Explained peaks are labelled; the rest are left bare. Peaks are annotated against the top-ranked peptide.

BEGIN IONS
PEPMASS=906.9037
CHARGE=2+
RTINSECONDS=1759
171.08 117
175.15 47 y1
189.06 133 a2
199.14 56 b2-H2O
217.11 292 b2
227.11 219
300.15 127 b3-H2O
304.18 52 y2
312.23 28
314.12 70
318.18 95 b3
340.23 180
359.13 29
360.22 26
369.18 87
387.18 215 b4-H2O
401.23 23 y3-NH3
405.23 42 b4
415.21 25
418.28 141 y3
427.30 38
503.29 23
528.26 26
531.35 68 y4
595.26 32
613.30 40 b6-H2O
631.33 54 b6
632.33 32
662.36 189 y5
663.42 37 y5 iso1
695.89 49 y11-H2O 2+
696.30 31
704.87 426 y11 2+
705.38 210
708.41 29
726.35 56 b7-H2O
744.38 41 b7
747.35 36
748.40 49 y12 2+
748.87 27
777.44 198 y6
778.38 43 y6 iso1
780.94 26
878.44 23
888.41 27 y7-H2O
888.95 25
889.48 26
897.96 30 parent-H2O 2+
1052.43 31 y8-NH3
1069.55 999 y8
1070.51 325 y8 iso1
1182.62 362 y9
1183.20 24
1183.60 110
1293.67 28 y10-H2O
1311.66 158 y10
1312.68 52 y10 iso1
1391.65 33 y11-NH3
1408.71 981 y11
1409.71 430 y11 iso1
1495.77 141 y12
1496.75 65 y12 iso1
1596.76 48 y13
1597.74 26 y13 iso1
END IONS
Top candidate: SETSPEIYEDMINER (confidence 99%)
Modified residues: none
Chemical formula: C75H117N19O31S
Precursor error: +2.5 ppm
Matched intensity: 81%
Bonds covered: 12 of 14
From protein: Late embryogenesis abundant protein LEA-2 subgroup domain-containing protein (Nmar_1735, A9A2V4)
Location: 123-137
Species: Nitrosopumilus maritimus

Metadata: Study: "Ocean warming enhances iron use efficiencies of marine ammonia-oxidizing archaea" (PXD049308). Derived from Nitrosopumilus maritimus SCM1. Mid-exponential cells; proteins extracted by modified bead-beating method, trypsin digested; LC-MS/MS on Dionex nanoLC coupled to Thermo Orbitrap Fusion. The sample: strain: SCM1; material: whole cells; medium: trace metal clean medium with 1 mM ammonia. The proteins underwent trypsin digestion. Measurements were performed with Orbitrap Fusion as the instrument. MS2 resolution: low (0.5 m/z tolerance).